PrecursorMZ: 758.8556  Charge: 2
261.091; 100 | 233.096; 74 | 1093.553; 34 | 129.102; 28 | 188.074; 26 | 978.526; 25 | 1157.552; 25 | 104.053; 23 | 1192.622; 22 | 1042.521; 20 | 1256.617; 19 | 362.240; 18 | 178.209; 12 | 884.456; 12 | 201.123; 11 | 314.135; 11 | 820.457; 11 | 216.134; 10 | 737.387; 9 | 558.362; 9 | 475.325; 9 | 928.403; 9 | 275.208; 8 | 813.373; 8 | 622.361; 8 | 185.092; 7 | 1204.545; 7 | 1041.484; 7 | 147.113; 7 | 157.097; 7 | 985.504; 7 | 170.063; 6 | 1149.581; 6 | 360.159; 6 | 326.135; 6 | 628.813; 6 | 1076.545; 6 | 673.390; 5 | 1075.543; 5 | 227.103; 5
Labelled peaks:
147.11: y1
275.21: y2
362.24: y3
475.33: y4
622.36: y5
737.39: y6
884.46: y7
985.50: y8
1042.52: y9
1157.55: y10
1256.62: y11
628.81: y11^2
261.09: b2
360.16: b3
129.10: y1-H2O
558.36: y5-CH4SO
673.39: y6-CH4SO
820.46: y7-CH4SO
978.53: y9-CH4SO
1093.55: y10-CH4SO
1192.62: y11-CH4SO
233.10: a2
201.12: int(IS)
216.13: int(SK)
104.05: M immonium
Putative peptide: MEVDGTFDM[Oxidation]ISKK (prob. 99%)
Molecular formula: C64H105N15O23S2
Calculated monoisotopic mass: 1515.6949 Da
Share of listed intensity explained: 80%
Backbone bonds with an ion: 11 of 12
Measured neutral mass: 1515.697 Da

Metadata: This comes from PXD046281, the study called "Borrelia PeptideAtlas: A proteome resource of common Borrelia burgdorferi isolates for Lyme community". Source organism: Borreliella burgdorferi. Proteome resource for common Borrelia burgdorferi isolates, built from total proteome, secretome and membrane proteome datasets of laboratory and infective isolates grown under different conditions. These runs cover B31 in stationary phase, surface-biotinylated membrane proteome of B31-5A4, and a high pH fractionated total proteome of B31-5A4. Recorded for this sample: run type: fraction series; strain: B31-5A4; extract: total proteome, high pH reversed-phase fractionation; fraction: fraction 12.